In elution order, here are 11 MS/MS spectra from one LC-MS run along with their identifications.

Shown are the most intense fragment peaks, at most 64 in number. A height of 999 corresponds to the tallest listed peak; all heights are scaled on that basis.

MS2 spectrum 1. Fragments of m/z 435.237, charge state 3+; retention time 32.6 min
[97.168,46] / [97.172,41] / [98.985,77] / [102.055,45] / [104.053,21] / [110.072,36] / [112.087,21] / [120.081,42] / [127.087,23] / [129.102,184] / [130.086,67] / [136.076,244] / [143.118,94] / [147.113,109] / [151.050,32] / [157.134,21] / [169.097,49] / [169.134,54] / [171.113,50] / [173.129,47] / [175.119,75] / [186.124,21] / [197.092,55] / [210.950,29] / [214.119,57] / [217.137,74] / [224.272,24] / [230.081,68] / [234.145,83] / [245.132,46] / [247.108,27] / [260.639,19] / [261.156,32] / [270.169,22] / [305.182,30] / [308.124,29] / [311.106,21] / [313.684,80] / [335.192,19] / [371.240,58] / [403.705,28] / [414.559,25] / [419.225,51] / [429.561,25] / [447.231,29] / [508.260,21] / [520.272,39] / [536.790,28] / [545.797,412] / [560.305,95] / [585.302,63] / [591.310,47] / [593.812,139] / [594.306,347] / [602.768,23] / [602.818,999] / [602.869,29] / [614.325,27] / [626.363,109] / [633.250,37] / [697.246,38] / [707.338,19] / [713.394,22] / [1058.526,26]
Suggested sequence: VNTRLEATNASK [99%]
Annotated peaks: Imm-E 102.055, Imm-R-NH3 112.087, y1-H2O 129.102, y1-NH3 130.086, y1 147.113, a2 186.124, b2-NH3 197.092, b2 214.119, y2 234.145, y5^2+ 260.639, y3 305.182, int TRL 371.240, y4 419.225, p-NH3^3+ 429.561, y5 520.272, y10-H2O^2+ 536.790, y10^2+ 545.797, y6 591.310, y11-H2O^2+ 593.812, y11-NH3^2+ 594.306, y11^2+ 602.818, b6 713.394

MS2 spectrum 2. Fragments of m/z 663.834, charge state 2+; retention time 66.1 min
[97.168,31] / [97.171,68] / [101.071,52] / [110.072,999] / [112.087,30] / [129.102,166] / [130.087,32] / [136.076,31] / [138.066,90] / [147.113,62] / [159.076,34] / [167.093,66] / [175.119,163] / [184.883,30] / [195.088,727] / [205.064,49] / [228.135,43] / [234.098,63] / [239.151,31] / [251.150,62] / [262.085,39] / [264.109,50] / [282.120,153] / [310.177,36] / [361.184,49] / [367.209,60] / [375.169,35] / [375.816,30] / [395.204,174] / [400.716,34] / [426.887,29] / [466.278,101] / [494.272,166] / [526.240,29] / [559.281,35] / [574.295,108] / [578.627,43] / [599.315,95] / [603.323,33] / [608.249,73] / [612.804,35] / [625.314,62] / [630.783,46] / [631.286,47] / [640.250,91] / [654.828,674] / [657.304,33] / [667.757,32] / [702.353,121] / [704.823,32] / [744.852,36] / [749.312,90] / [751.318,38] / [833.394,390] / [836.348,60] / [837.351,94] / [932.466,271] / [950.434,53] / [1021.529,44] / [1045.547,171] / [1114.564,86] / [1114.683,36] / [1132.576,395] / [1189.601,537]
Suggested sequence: HGSLVMQNVGER [99%]
Annotated peaks: Imm-Q 101.071, Imm-H 110.072, Imm-R-NH3 112.087, a2 167.093, y1 175.119, b2 195.088, b3-H2O 264.109, b3 282.120, y3 361.184, a4 367.209, b4 395.204, a5 466.278, b5 494.272, y5 574.295, b6 625.314, p-H2O^2+ 654.828, y6 702.353, y7 833.394, y8 932.466, y9 1045.547, y10-H2O 1114.564, y10 1132.576, y11 1189.601

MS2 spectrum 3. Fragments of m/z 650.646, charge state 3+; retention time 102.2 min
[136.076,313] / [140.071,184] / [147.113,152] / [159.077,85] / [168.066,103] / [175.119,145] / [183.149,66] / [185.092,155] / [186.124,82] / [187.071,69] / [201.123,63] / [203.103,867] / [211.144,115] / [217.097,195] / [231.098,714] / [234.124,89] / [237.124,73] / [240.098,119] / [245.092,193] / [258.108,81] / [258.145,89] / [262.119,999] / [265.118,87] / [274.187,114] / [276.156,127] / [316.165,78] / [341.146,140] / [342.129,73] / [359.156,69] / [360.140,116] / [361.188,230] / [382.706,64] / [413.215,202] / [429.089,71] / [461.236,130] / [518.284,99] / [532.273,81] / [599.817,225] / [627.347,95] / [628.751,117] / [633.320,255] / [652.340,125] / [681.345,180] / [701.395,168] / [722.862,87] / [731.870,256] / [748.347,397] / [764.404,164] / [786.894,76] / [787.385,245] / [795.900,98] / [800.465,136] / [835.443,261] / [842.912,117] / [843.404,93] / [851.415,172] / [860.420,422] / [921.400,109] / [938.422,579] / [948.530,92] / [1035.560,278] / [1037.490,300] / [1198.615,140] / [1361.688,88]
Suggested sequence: TEEQTYYSIAHTIHEK [99%]
Annotated peaks: Imm-Y 136.076, y1 147.113, int SI 201.123, a2 203.103, b2 231.098, int TY-CO 237.124, int EQ-H2O 240.098, int EQ 258.108, y2-H2O 258.145, int TY 265.118, y2 276.156, int EQT-H2O 341.146, b3-H2O 342.129, int EQT 359.156, b3 360.140, y6^2+ 382.706, y3 413.215, y9^2+ 518.284, y10^2+ 599.817, y5 627.347, y11^2+ 681.345, y12-H2O^2+ 722.862, y12^2+ 731.870, y6 764.404, y13-H2O^2+ 786.894, y13-NH3^2+ 787.385, y13^2+ 795.900, y7 835.443, y14-H2O^2+ 851.415, y14^2+ 860.420, y8 948.530, y9 1035.560, y10 1198.615, y11 1361.688

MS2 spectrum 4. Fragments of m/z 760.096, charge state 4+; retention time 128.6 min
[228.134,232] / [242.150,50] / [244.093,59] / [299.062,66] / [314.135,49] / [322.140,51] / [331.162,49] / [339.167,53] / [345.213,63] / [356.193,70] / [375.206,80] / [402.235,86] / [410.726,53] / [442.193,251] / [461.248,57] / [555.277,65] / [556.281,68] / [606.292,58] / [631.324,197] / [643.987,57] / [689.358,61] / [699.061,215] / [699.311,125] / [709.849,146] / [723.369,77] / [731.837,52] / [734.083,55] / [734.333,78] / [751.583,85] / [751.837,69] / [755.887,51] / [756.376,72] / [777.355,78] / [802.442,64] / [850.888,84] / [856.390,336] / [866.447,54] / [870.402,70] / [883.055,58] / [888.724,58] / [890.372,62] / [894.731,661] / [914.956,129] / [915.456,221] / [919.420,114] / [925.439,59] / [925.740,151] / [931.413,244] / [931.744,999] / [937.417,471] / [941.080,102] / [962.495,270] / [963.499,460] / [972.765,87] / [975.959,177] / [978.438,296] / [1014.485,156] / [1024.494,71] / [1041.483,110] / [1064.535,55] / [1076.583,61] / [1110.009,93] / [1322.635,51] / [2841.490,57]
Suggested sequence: NLQDGYQHMLHYRHDDGSFSSFGPTK [90%]
Annotated peaks: b2 228.134, int SFS 322.140, b3-NH3 339.167, y3 345.213, b3 356.193, y4 402.235, y7 723.369, y15^2+ 850.888, y22^3+ 856.390, y23^3+ 894.731, y16^2+ 919.420, y24^3+ 937.417, y17^2+ 975.959, y10 1014.485, y18^2+ 1041.483, y19^2+ 1110.009

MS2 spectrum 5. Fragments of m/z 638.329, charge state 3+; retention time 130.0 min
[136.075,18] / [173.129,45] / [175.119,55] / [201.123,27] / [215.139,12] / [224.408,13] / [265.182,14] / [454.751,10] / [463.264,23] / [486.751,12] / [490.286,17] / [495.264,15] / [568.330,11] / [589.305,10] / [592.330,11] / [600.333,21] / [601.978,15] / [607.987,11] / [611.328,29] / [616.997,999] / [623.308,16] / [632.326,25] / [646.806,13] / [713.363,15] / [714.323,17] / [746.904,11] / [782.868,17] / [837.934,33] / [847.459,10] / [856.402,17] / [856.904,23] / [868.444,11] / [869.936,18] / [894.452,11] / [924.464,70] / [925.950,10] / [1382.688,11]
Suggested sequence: C(nem)SERLPLPM(ox)SEVVRR [90%]
Annotated peaks: y1 175.119, y4^2+ 265.182, y8-CH4SO^2+ 463.264, y8-NH3^2+ 486.751, y12^3+ 490.286, y8^2+ 495.264, y10-CH4SO^2+ 568.330, y10^2+ 600.333, p-CH4SO^3+ 616.997, p-H2O^3+ 632.326, b5 714.323, b14^2+ 869.936, b7 924.464

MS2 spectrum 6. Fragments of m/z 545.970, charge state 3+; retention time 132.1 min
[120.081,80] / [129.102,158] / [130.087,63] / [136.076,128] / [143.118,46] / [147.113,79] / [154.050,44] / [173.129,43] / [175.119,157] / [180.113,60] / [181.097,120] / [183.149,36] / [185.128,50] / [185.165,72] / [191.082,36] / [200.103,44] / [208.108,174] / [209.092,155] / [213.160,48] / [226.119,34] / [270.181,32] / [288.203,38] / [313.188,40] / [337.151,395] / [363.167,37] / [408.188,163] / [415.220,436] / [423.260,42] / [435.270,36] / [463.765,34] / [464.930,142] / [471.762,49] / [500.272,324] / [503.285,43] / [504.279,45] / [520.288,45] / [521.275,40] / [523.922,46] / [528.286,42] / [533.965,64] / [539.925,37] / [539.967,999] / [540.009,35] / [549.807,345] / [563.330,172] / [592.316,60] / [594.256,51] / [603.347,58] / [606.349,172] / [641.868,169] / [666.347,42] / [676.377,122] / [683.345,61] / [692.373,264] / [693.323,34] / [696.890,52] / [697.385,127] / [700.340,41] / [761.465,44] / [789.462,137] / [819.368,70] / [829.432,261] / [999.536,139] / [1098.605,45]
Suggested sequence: QPQALVGIHEQFLR [99%]
Annotated peaks: Imm-F 120.081, y1 175.119, int AL 185.128, int LV-CO 185.165, int QA 200.103, b2-H2O 208.108, b2-NH3 209.092, int LV 213.160, b2 226.119, int LVG 270.181, y2 288.203, int QAL 313.188, b3-NH3 337.151, b4-NH3 408.188, y6^2+ 415.220, y3 435.270, b9-H2O^2+ 463.765, y7^2+ 471.762, y8^2+ 500.272, y13^3+ 503.285, b5-H2O 520.288, b5-NH3 521.275, b10-H2O^2+ 528.286, p-H2O^3+ 539.967, y9^2+ 549.807, y4 563.330, b11-H2O^2+ 592.316, y10^2+ 606.349, y11^2+ 641.868, b12-NH3^2+ 666.347, b7-H2O 676.377, y5 692.373, y12-H2O^2+ 696.890, y12-NH3^2+ 697.385, b8-H2O 789.462, y6 829.432, y8 999.536, y9 1098.605

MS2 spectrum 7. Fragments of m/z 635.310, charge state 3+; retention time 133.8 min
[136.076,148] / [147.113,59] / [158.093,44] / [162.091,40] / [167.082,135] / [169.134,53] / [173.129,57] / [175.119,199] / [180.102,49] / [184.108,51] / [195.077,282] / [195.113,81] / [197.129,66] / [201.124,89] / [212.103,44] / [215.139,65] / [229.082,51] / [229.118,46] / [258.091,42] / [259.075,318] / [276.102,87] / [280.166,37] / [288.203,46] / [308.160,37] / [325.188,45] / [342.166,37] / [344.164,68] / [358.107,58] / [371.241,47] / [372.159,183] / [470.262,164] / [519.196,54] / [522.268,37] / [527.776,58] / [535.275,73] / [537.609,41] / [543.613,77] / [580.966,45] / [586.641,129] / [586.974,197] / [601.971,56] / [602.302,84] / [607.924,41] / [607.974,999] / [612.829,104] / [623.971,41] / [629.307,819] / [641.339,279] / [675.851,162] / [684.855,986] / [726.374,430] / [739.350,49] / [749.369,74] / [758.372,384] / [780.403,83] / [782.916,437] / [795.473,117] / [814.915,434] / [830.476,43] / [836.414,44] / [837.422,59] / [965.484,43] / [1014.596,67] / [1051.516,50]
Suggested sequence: QM(ox)LM(ox)SGGIDRYFQVAR [99%]
Annotated peaks: Imm-Y 136.076, y1-NH3 158.093, y1 175.119, int ID-CO 201.124, b2-CH4SO 212.103, int ID 229.118, b2-H2O 258.091, b2-NH3 259.075, b2 276.102, b3-CH4SO 325.188, b3-NH3 372.159, y7^2+ 470.262, b4-NH3 519.196, y8^2+ 527.776, y14^3+ 543.613, y10^2+ 612.829, p-H2O^3+ 629.307, y11^2+ 641.339, y12-H2O^2+ 675.851, y12^2+ 684.855, y13-CH4SO^2+ 726.374, y13-H2O^2+ 749.369, y13^2+ 758.372, y14-CH4SO^2+ 782.916, y14^2+ 814.915

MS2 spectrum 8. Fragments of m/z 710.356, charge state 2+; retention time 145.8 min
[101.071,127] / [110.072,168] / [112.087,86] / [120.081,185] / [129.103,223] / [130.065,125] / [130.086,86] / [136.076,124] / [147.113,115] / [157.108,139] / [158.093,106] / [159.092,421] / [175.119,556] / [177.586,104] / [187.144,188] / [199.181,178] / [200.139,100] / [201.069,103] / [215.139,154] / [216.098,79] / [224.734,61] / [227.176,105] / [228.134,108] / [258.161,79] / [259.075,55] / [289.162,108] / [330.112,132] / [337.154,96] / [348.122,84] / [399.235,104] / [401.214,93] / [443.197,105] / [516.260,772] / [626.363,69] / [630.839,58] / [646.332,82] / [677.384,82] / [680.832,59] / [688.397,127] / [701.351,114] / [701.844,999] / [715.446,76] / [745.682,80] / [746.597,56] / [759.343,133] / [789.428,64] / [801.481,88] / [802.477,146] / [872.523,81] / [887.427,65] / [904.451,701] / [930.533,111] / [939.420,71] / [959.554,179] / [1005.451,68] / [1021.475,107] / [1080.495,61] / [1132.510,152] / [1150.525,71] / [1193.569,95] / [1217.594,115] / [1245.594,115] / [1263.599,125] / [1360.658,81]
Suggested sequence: RLENLYDC(nem)LR [99%]
Annotated peaks: Imm-R-NH3 112.087, Imm-Y 136.076, y1-H2O 157.108, y1-NH3 158.093, y1 175.119, int NL-CO 200.139, int NL 228.134, b3 399.235, y3 516.260, b5 626.363, p-H2O^2+ 701.351, p-NH3^2+ 701.844, b6 789.428, b7-NH3 887.427, b7 904.451, y7 1021.475, b8 1132.510, y8 1150.525, a9 1217.594, b9 1245.594, y9 1263.599

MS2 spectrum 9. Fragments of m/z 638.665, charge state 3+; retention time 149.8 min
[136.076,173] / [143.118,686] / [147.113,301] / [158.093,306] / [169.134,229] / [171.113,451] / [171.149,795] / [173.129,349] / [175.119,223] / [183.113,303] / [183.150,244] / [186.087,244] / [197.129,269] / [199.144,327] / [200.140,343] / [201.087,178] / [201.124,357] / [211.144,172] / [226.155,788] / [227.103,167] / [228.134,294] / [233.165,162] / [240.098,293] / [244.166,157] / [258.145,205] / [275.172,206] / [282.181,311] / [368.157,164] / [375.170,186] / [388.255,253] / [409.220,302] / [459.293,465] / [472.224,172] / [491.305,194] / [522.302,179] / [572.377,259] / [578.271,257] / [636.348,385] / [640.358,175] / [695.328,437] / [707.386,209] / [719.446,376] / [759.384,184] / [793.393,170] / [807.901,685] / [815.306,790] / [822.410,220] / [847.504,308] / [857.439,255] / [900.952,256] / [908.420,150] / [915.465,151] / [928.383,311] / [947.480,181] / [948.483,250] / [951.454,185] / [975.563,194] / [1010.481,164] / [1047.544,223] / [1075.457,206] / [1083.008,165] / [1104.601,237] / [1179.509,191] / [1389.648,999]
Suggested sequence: ISVPKPIC(nem)EDANLYAR [99%]
Annotated peaks: Imm-Y 136.076, y1-NH3 158.093, a2 173.129, y1 175.119, b2-H2O 183.113, b2 201.124, b3-H2O 282.181, y3 409.220, y4 522.302, y5 636.348, y11^2+ 695.328, y6 707.386, int PKPIC(nem)E 793.393, y13^2+ 807.901, y7 822.410, y14^2+ 857.439, y15^2+ 900.952, y8 951.454, y9 1179.509, y11 1389.648

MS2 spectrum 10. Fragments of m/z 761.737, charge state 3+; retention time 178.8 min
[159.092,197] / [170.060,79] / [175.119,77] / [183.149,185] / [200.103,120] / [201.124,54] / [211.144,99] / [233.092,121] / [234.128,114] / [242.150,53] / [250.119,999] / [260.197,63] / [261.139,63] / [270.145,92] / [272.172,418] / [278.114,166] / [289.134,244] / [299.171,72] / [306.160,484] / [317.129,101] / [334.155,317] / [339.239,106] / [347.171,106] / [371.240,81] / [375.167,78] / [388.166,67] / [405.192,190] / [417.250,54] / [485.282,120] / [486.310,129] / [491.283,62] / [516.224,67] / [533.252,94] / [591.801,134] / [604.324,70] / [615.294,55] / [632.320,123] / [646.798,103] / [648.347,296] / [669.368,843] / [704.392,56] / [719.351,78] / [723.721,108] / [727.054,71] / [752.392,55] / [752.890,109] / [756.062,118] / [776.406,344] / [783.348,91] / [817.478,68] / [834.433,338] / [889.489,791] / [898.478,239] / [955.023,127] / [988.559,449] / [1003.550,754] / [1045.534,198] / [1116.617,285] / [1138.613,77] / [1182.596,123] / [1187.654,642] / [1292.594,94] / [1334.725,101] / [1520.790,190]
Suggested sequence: NYPLKFPQLHC(nem)LNVGSSIK [99%]
Annotated peaks: int PL-CO 183.149, int SI 201.124, int PL 211.144, int QL 242.150, a2 250.119, y2 260.197, b2 278.114, int PLK 339.239, a3 347.171, b3 375.167, int PLKF 486.310, y5 491.283, y10^2+ 591.801, y11^2+ 648.347, y17^3+ 669.368, y7 704.392, y18^3+ 723.721, y13-NH3^2+ 752.392, p-NH3^3+ 756.062, y8 817.478, y14^2+ 834.433, y15^2+ 898.478, y16^2+ 955.023, y17^2+ 1003.550, y9 1045.534, y10 1182.596, y13 1520.790

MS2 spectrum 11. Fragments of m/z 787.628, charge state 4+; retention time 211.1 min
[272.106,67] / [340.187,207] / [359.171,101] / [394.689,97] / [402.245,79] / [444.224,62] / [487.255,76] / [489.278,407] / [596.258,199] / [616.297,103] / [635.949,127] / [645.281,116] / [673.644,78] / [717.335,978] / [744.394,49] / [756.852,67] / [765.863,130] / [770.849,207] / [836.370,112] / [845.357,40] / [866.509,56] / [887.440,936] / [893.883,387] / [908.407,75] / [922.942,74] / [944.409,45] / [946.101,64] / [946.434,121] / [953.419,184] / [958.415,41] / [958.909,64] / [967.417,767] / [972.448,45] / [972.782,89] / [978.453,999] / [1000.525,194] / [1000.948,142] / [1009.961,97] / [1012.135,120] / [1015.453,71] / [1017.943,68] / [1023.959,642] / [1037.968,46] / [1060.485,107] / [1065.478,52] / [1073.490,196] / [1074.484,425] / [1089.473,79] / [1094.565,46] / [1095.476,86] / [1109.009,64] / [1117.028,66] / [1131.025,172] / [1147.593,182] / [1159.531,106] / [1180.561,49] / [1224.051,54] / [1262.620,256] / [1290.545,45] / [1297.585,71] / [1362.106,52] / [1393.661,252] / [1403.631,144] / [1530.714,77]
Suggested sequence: ITPLEFEKDDDSNLHMDFIVAC(nem)SNLR [99%]
Annotated peaks: int PLE 340.187, y5^2+ 359.171, y6^2+ 394.689, y3 402.245, y7^2+ 444.224, int PLEF 487.255, y4 489.278, int PLEFE 616.297, y5 717.335, int PLEFEK 744.394, y12-H2O^2+ 756.852, y12^2+ 765.863, y7 887.440, y22^3+ 908.407, y15^2+ 922.942, y23^3+ 946.101, y23^3+ 13C 946.434, y24^3+ 978.453, y8 1000.525, b17^2+ 1000.948, y25^3+ 1012.135, y17^2+ 1037.968, b18-H2O^2+ 1065.478, b18^2+ 1074.484, y18^2+ 1095.476, b19^2+ 1131.025, y9 1147.593, y19^2+ 1159.531, b20^2+ 1180.561, y20^2+ 1224.051, y10 1262.620, y21^2+ 1297.585, y22^2+ 1362.106, y11 1393.661, y12 1530.714

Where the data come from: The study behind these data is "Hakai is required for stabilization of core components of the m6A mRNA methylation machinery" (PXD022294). Biological source: Drosophila melanogaster. Sample conditions: strain: S2R+; material: cells; genotype: control knockdown (lacZ dsRNA). Enzyme: trypsin. The peptide ions were fragmented by HCD; the mass spectrometer was Q Exactive Plus.